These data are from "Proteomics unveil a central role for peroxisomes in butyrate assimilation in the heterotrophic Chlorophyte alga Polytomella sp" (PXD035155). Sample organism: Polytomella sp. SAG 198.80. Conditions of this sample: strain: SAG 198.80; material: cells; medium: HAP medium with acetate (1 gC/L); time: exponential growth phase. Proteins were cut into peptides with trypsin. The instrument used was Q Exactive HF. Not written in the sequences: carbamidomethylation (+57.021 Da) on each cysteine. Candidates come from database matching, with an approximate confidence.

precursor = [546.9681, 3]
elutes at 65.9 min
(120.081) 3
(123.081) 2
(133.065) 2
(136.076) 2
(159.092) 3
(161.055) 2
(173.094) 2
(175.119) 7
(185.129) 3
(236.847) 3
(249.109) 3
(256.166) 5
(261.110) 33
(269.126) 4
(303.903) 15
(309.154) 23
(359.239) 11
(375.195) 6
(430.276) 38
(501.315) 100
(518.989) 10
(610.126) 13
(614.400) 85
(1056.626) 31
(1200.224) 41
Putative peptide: ATNYLFDSLLAALAR (fairly confident)
Molecular formula: C75H119N19O22 | Calculated mass: 1637.8777 Da | Cleavages seen: 6 of 14 | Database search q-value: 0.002 | Order not shown by the fragments: A1-T2, N3-L9, L13-A14
Fragment ions:
immonium F: 120.08
immonium Y: 136.08
b2: 173.09
y1: 175.12
internal LA: 185.13
internal LAA: 256.17
b3-H2O: 269.13
y3: 359.24
y4: 430.28
y5: 501.32
y6: 614.40